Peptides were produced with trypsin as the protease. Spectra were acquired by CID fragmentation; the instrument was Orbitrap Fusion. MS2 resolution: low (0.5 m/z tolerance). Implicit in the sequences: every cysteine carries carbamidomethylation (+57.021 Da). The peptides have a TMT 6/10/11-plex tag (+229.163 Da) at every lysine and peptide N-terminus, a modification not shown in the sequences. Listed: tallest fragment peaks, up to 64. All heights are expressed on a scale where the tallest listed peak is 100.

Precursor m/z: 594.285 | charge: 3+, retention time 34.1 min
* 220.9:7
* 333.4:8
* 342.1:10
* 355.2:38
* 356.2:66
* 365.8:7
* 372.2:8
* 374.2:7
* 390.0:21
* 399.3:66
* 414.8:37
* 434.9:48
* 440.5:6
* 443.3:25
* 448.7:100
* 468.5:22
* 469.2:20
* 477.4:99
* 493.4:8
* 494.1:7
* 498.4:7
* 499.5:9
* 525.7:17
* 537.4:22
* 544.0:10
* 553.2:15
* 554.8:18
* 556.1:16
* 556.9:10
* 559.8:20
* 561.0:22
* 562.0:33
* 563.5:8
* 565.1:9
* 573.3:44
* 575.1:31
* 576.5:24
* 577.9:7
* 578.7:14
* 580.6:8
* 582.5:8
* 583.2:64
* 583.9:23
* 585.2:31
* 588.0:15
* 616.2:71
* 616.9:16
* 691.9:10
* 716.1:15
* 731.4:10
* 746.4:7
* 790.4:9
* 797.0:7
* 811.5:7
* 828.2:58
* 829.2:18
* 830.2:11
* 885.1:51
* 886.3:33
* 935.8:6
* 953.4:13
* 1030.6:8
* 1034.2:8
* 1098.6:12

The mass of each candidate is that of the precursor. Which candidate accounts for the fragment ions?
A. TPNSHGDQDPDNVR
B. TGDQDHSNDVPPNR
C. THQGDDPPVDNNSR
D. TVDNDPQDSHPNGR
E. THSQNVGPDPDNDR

Select E (THSQNVGPDPDNDR). Matching b and y ions: 2 for A, 3 for B, 2 for C, 3 for D and 19 for E.

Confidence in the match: 99%
Assignments:
| m/z | ion |
|---|---|
| 616.2 | y5 |
| 731.4 | y6 |
| 828.2 | y7 |
| 414.8 | y7++ |
| 885.1 | y8 |
| 443.3 | y8++ |
| 1098.6 | y10 |
| 342.1 | b4++ |
| 399.3 | b5++ |
| 448.7 | b6++ |
| 953.4 | b7 |
| 477.4 | b7++ |
| 525.7 | b8++ |
| 583.2 | b9++ |
| 746.4 | b12++ |
| 829.2 | y7 13C |
| 886.3 | y8 13C |